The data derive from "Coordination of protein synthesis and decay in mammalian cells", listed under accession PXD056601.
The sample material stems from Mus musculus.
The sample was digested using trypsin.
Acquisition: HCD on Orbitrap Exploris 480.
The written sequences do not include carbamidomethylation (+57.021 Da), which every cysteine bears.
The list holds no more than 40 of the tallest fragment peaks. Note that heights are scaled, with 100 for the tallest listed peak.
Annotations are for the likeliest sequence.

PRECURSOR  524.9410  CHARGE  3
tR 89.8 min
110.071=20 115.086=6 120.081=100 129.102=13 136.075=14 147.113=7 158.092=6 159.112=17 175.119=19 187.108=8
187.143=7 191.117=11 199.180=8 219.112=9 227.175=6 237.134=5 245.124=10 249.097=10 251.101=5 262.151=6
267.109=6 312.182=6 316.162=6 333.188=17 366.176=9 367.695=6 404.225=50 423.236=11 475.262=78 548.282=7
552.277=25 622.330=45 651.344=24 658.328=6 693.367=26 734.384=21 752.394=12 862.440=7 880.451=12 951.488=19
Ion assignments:
175.119	y1
262.151	y2
333.188	y3
404.225	y4
475.262	y5
622.330	y6
693.367	y7
187.108	b2
423.236	b4
552.277	b5
651.344	b6
752.394	b7
880.451	b8
951.488	b9
158.092	y1-NH3
245.124	y2-NH3
316.162	y3-NH3
734.384	b7-H2O
367.695	b7-H2O++
862.440	b8-H2O
159.112	a2
191.117	AF-CO internal
219.112	AF internal
237.134	VH internal
249.097	HE-H2O internal
267.109	HE internal
366.176	VHE internal
110.071	imm(H)
120.081	imm(F)
Sequence: SVVHEVTQAFAAASR
Reliability: very strong
Formula: C68H109N21O22
Precursor error: -2.8 ppm
Intensity explained: 87%
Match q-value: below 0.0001
Species: Mus musculus
Measured neutral mass: 1571.801 Da
Order not fixed by the main ion series: S1-V2, V3-H4